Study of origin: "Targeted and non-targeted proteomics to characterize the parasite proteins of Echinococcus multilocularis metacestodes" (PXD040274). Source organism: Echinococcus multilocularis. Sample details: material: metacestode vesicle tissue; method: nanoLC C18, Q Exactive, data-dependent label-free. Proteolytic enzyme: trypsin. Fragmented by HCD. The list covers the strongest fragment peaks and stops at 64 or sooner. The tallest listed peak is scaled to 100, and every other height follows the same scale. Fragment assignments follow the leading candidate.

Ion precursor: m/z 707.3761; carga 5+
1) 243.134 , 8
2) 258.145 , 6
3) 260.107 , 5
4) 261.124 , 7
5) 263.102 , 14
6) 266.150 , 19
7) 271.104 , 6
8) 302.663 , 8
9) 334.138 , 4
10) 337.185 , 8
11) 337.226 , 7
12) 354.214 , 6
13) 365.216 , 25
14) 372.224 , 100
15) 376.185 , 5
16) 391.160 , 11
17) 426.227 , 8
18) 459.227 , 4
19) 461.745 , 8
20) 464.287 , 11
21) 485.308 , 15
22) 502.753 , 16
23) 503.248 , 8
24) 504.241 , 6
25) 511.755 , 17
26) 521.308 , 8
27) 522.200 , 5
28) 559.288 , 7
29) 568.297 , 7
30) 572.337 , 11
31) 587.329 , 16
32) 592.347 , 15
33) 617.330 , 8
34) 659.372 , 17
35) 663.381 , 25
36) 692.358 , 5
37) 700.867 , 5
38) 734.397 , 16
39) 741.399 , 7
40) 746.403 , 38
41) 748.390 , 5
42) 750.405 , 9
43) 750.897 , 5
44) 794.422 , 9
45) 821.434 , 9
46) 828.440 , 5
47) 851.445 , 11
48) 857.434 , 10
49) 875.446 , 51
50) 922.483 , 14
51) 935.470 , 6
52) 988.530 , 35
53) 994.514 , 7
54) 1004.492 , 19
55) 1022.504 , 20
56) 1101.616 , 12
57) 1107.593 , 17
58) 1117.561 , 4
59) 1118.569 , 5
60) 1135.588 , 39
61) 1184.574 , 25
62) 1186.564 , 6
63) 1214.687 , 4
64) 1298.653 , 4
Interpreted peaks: {"372.22": "y3", "485.31": "y4", "572.34": "y5", "659.37": "y6", "746.40": "y7", "875.45": "y8", "988.53": "y9", "1101.62": "y10", "1214.69": "y11", "587.33": "b5", "734.40": "b6", "821.43": "b7", "935.47": "b8", "1022.50": "b9", "511.76": "b9++", "1135.59": "b10", "568.30": "b10++", "700.87": "b13++", "750.41": "b14++", "828.44": "b16++", "258.15": "y2-NH3", "354.21": "y3-H2O", "857.43": "y8-H2O", "794.42": "y15-NH3++", "1004.49": "b9-H2O", "502.75": "b9-H2O++", "1118.57": "b10-NH3", "559.29": "b10-H2O++", "692.36": "b13-NH3++", "741.40": "b14-H2O++", "994.51": "a9", "1107.59": "a10", "243.13": "internal IE", "260.11": "internal AMG", "261.12": "internal PY", "263.10": "internal FD", "266.15": "internal PPA", "334.14": "internal AFD", "365.22": "internal PPAV", "376.19": "internal FDL", "391.16": "internal GAFD", "464.29": "internal PPAVV", "521.31": "internal PPAVVG"}
Assignment: GRPYLFSNSLPPAVVGAAMGAFDLLIESSSLPQK (confidence 99%)
Mods: none
Theoretical neutral mass: 3531.8436 Da
Intensity explained: 78%
Bond coverage: 18 of 33
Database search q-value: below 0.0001
Protein: 2 amino 3 ketobutyrate coenzyme A ligase (EmuJ_000107200, A0A087VY86)
Neutral mass: 3531.844 Da
Order not shown by the fragments: G1-L5, P11-A13, V15-G16, A17-D23, P32-K34